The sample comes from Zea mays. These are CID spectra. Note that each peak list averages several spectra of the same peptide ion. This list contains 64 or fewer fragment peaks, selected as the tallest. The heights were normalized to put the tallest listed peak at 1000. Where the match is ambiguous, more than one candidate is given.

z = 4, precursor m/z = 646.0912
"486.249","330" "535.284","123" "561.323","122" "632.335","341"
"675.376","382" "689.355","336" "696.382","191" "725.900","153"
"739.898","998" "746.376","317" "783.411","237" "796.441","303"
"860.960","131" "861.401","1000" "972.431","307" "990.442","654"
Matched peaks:
  535.28 y5
  632.34 y6
  689.36 y7
  746.38 y8
  861.40 y9
  990.44 y10
  486.25 b4
  783.41 b7
  561.32 b10++
  675.38 b12++
  739.90 b13++
  796.44 b14++
  860.96 b15++
  972.43 y10-H2O
Hits:
- IKEDPSLKPILDEIEN[Deamidated]GGPSAMVK, probability 0.90
Calculated mass: 2580.3357 Da | Bond coverage: 11 of 23 | Order not fixed by the main ion series: I1-D4, P5-L7, K8-I10, L11-D12, S20-K24